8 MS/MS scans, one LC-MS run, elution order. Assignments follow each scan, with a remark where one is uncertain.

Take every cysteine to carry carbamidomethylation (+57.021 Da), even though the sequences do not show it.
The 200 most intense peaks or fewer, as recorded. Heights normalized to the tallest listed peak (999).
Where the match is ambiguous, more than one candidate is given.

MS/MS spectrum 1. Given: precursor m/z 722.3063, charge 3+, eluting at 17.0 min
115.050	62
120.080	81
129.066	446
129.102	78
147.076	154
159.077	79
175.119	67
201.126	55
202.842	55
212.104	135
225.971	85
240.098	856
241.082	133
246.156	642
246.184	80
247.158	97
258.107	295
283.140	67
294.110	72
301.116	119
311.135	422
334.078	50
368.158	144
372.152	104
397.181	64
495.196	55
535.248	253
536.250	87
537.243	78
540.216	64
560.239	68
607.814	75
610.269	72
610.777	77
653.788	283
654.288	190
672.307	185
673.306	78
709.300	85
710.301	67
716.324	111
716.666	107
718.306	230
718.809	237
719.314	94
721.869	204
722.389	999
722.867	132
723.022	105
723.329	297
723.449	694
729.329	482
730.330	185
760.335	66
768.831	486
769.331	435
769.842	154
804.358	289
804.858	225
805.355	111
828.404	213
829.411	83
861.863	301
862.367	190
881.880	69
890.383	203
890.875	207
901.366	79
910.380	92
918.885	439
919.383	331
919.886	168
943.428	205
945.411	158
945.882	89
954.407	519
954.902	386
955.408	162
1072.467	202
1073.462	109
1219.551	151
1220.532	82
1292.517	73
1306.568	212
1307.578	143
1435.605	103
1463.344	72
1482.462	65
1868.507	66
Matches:
1. EQAGGN[Deamidated]ATESFEDVGHSSDAR (99%)
Intensity explained: 70%
Measured neutral mass: 2163.897 Da
Peak assignments: 115.050: internal-GG, 120.080: imm F, 129.066: internal-AG, 175.119: y1, 240.098: b2-H2O, 241.082: b2-NH3, 246.156: y2, 247.158: y2 M+1, 258.107: b2, 301.116: internal-AGGN[Deamidated], 311.135: b3-H2O, 368.158: b4-H2O, 535.248: y5, 536.250: y5 M+1, 540.216: b6-H2O, 610.269: y11²⁺, 653.788: y12²⁺, 654.288: y12²⁺ M+1, 672.307: y6, 673.306: y6 M+1, 709.300: y13-H2O²⁺, 718.306: y13²⁺, 718.809: y13²⁺ M+1, 719.314: y13²⁺ M+2, 729.329: y7, 730.330: y7 M+1, 768.831: y14²⁺, 769.331: y14²⁺ M+1, 804.358: y15²⁺, 804.858: y15²⁺ M+1, 805.355: y15²⁺ M+2, 828.404: y8, 829.411: y8 M+1, 861.863: y16²⁺, 862.367: y16²⁺ M+1, 890.383: y17²⁺, 910.380: y18-NH3²⁺, 918.885: y18²⁺, 919.383: y18²⁺ M+1, 919.886: y18²⁺ M+2, 943.428: y9, 945.411: y19-H2O²⁺, 945.882: y19-NH3²⁺, 954.407: y19²⁺, 954.902: y19²⁺ M+1, 955.408: y19²⁺ M+2, 1072.467: y10, 1073.462: y10 M+1, 1219.551: y11, 1306.568: y12, 1307.578: y12 M+1, 1435.605: y13

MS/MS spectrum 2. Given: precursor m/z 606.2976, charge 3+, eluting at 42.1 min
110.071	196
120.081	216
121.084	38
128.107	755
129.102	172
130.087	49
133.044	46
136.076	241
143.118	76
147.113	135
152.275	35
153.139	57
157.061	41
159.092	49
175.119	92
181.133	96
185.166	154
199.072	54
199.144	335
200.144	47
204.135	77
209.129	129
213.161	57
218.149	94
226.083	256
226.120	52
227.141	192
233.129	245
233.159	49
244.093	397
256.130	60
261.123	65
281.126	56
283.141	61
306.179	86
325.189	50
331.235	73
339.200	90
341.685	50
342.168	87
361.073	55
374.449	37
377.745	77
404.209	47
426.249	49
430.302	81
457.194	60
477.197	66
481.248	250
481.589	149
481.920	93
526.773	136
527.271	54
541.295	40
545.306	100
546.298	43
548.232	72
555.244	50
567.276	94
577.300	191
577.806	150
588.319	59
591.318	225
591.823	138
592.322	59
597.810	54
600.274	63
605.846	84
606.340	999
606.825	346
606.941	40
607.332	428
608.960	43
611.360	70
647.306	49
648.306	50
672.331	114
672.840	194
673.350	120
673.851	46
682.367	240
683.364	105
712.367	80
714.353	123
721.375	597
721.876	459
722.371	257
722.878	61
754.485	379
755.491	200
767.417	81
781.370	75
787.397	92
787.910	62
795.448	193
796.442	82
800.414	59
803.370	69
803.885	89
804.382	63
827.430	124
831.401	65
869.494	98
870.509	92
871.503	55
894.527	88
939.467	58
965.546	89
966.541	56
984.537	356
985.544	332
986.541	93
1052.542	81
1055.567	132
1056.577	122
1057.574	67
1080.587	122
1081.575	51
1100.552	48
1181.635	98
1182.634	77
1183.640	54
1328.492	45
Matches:
1. ENMPYTDAVIHEIQR selected as M+1 (99%)
Intensity explained: 29%
Measured neutral mass: 1815.871 Da (M+1 peak)
Peak assignments: 110.071: imm H, 136.076: imm Y, 175.119: y1, 226.083: b2-H2O, 244.093: b2, 341.685: y5²⁺, 477.197: internal-PYTD, 545.306: y4, 548.232: internal-PYTDA, 591.318: y10²⁺, 591.823: y10²⁺ M+1, 592.322: y10²⁺ M+2, 647.306: internal-PYTDAV, 648.306: internal-PYTDAV M+1, 672.840: y11²⁺, 682.367: y5, 683.364: y5 M+1, 712.367: y12-H2O²⁺, 721.375: y12²⁺, 721.876: y12²⁺ M+1, 722.371: y12²⁺ M+2, 722.878: y12²⁺ M+3, 795.448: y6, 894.527: y7, 965.546: y8, 1080.587: y9, 1181.635: y10, 1182.634: y10 M+1, 1183.640: y10 M+2

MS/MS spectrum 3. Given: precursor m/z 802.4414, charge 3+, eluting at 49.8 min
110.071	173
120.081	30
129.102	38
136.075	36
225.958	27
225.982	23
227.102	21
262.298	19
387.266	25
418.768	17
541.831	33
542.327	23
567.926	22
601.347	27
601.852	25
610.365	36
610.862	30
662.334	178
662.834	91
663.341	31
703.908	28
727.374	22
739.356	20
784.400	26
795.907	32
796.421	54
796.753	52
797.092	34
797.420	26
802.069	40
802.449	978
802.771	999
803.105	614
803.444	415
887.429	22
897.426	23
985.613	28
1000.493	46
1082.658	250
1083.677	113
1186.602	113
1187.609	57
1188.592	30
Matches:
1. RLEGTGVTAN[Deamidated]SVHPGIVLTDVIR (85%)
Intensity explained: 26%
Measured neutral mass: 2404.302 Da
Peak assignments: 110.071: imm H, 387.266: y3, 541.831: y10²⁺, 542.327: y10²⁺ M+1, 601.347: y11-H2O²⁺, 601.852: y11-H2O²⁺ M+1, 610.365: y11²⁺, 610.862: y11²⁺ M+1, 662.334: b13²⁺, 662.834: b13²⁺ M+1, 663.341: b13²⁺ M+2, 795.907: b16²⁺, 796.421: b8-H2O, 797.420: b8-H2O M+1, 985.613: y9, 1000.493: b10, 1082.658: y10, 1186.602: b12, 1187.609: b12 M+1

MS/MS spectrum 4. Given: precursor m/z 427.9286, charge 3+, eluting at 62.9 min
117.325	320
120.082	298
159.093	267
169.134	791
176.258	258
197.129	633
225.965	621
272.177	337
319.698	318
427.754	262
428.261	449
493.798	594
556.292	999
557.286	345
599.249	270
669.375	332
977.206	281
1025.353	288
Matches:
1. PVVPLFHVVFK (45%)
Measured neutral mass: 1280.764 Da
Peak assignments: 120.082: imm F, 169.134: a2, 197.129: b2, 493.798: y8²⁺

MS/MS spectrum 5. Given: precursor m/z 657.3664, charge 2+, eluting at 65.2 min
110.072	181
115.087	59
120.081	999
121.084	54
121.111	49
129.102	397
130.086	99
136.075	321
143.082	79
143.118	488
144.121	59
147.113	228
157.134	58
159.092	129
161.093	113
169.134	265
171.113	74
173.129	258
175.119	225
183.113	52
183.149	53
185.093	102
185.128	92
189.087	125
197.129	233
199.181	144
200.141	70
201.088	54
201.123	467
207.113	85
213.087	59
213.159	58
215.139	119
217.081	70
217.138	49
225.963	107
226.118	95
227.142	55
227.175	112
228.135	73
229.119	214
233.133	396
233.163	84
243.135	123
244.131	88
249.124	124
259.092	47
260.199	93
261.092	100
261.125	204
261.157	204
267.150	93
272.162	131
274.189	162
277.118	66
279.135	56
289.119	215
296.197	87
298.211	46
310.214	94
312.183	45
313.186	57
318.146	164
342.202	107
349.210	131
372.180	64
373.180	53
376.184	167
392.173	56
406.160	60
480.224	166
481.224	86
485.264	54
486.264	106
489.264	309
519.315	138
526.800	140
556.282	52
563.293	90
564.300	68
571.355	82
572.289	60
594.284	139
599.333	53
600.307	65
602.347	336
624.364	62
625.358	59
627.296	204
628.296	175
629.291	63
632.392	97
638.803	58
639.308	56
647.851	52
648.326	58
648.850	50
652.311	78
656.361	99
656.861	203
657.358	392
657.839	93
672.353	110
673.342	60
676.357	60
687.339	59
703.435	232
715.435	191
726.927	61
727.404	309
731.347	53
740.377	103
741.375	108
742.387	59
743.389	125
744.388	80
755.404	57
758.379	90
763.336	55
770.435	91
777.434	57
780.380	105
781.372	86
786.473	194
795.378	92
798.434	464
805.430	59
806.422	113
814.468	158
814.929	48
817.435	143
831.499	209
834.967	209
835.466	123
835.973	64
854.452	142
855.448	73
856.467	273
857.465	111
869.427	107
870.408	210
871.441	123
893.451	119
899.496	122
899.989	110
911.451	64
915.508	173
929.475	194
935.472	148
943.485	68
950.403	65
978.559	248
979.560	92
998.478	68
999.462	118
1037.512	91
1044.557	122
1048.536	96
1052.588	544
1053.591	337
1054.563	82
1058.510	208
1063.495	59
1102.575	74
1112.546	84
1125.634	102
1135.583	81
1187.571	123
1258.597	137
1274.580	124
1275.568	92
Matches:
1. M[Oxidation]LPVLAWPDVR selected as M+1 (70%)
Measured neutral mass: 1312.718 Da (M+1 peak)
Peak assignments: 159.092: imm W, 175.119: y1, 197.129: b2-CH4SO, 233.133: a2, 261.125: b2, 274.189: y2, 486.264: y4, 526.800: y9²⁺, 647.851: precursor-H2O²⁺, 656.861: precursor²⁺, 657.358: precursor²⁺ M+1, 672.353: y5, 743.389: y6, 744.388: y6 M+1, 856.467: y7, 857.465: y7 M+1, 1052.588: y9, 1053.591: y9 M+1

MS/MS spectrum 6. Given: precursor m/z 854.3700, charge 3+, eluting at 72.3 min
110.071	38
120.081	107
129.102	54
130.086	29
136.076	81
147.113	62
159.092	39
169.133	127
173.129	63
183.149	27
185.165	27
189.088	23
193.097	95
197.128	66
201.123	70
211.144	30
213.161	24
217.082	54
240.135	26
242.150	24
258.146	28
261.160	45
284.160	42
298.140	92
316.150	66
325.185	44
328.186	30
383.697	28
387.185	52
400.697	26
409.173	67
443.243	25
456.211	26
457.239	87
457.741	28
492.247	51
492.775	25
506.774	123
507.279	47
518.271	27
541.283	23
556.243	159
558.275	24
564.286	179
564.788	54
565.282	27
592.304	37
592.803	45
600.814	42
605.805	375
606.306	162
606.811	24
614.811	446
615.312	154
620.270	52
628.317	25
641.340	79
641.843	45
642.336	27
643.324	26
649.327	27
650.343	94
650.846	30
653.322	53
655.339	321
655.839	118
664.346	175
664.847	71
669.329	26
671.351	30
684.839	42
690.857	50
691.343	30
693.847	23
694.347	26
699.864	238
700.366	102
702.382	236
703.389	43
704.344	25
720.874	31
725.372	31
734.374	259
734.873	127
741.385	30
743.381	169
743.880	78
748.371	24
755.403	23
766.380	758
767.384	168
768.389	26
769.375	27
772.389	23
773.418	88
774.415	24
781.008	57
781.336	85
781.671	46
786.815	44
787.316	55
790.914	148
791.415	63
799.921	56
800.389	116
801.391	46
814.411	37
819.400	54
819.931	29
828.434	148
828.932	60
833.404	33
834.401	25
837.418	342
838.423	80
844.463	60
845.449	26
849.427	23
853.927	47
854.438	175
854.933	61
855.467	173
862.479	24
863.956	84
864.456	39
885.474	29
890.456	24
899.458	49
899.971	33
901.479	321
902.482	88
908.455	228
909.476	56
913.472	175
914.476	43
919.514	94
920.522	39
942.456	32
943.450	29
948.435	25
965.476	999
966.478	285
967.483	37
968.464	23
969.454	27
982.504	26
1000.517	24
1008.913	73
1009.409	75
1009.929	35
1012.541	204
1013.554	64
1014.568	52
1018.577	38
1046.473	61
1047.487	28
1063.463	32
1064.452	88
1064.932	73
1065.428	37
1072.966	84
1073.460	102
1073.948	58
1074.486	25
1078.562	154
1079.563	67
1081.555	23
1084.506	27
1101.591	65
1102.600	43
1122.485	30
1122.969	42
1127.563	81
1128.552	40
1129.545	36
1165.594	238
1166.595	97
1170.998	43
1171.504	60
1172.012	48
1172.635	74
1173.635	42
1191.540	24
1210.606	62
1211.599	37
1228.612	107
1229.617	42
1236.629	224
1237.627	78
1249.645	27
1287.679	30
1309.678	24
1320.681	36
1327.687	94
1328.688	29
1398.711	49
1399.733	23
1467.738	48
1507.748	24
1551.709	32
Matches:
1. GYPVQSIEDPFDQDDWENWAK + a sodium ion in place of a proton (+21.982 Da) (site open) (30%)
Measured neutral mass: 2560.088 Da
Peak assignments: 120.081: imm F, 129.102: y1-H2O, 130.086: y1-NH3, 136.076: imm Y, 147.113: y1, 159.092: imm W, 193.097: a2, 201.123: y2-NH3, 518.271: y4, 781.008: y19³⁺, 781.336: y19³⁺ M+1, 781.671: y19³⁺ M+2, 786.815: y12²⁺, 787.316: y12²⁺ M+1, 833.404: y6, 834.401: y6 M+1, 948.435: y7, 1008.913: y16²⁺, 1009.409: y16²⁺ M+1, 1063.463: y8, 1122.485: y18²⁺, 1170.998: y19²⁺, 1171.504: y19²⁺ M+1, 1172.012: y19²⁺ M+2

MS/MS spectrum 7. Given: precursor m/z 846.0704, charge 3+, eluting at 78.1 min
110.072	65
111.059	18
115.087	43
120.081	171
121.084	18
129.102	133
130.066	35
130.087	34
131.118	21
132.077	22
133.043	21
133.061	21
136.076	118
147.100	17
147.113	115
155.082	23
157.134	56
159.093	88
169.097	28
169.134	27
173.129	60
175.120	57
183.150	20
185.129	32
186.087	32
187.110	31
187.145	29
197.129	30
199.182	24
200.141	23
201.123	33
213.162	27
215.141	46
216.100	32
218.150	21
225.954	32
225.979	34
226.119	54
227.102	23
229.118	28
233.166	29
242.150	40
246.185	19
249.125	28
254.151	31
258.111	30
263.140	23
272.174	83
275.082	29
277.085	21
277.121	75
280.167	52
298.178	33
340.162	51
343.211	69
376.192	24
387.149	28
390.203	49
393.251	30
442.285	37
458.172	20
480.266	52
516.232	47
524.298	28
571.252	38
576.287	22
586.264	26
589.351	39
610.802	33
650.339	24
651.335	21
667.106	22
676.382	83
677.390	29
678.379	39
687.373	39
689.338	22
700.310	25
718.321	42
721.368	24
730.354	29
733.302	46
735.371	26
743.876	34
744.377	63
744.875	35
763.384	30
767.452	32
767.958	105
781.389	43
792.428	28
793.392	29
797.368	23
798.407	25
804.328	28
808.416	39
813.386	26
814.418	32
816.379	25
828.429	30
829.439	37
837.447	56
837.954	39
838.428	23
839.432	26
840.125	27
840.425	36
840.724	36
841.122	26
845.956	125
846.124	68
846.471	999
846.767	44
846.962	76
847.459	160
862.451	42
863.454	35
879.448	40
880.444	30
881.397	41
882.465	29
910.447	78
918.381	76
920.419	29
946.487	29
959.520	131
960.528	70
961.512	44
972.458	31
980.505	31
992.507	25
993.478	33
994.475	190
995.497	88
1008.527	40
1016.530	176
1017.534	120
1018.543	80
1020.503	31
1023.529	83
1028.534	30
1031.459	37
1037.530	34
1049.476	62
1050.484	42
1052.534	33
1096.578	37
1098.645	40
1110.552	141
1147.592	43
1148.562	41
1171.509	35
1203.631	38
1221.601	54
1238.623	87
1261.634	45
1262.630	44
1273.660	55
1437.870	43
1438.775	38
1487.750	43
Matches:
1. EFIWSQEEPQNMGPWSFVAPR selected as M+1 (99%)
Intensity explained: 25%
Measured neutral mass: 2535.189 Da (M+1 peak)
Peak assignments: 120.081: imm F, 121.084: imm F M+1, 159.093: imm W, 175.120: y1, 249.125: a2, 272.174: y2, 277.121: b2, 340.162: internal-PQN, 343.211: y3, 390.203: b3, 442.285: y4, 480.266: y8²⁺, 576.287: b4, 589.351: y5, 676.382: y6, 677.390: y6 M+1, 735.371: y13-NH3²⁺, 743.876: y13²⁺, 744.377: y13²⁺ M+1, 744.875: y13²⁺ M+2, 862.451: y7, 863.454: y7 M+1, 920.419: b7, 959.520: y8, 960.528: y8 M+1, 1016.530: y9, 1017.534: y9 M+1, 1018.543: y9 M+2, 1031.459: b8-H2O, 1049.476: b8, 1050.484: b8 M+1, 1147.592: y10, 1261.634: y11, 1262.630: y11 M+1

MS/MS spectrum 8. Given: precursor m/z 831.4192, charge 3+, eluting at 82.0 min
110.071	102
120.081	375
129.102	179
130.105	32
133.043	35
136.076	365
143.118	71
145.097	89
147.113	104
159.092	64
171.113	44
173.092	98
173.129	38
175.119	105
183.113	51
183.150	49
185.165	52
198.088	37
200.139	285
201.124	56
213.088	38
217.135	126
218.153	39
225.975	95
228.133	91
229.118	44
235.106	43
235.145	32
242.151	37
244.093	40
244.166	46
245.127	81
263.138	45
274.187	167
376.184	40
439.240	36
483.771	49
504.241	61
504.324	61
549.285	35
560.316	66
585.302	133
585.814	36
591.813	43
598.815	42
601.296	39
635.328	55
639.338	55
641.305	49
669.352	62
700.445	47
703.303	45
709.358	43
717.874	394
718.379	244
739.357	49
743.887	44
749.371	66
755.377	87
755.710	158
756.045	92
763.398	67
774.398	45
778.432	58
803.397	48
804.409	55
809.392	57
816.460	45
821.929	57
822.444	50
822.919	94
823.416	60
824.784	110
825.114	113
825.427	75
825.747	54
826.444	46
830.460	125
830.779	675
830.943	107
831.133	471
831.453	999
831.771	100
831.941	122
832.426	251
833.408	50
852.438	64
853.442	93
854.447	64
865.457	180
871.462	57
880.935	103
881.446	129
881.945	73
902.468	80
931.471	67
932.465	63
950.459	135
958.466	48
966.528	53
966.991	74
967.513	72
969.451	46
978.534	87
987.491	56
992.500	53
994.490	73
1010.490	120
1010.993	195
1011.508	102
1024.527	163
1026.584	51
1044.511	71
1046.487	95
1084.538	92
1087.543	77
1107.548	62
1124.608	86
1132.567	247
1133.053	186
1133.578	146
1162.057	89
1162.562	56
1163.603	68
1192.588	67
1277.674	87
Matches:
1. NLPFSATPDDLKEIFEDAVDVR selected as M+1 (90%)
Intensity explained: 20%
Measured neutral mass: 2491.236 Da (M+1 peak)
Peak assignments: 120.081: imm F, 175.119: y1, 200.139: a2, 228.133: b2, 274.187: y2, 601.296: internal-PFSATP, 755.377: y20³⁺, 755.710: y20³⁺ M+1, 756.045: y20³⁺ M+2, 803.397: y7, 825.427: precursor-NH3³⁺, 880.935: y15²⁺, 931.471: y16²⁺, 950.459: y8, 958.466: b17-NH3²⁺, 966.991: y17²⁺, 1010.490: y18²⁺, 1010.993: y18²⁺ M+1, 1132.567: y20²⁺, 1192.588: y10

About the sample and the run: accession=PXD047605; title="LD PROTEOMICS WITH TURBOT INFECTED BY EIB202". The analysed material came from Scophthalmus maximus. Sample details: material: liver lipid droplets; time: 48 hours post-injection; treatment: PBS injection (control). The protease here was trypsin. Note that the data were acquired on Q Exactive HF with HCD fragmentation.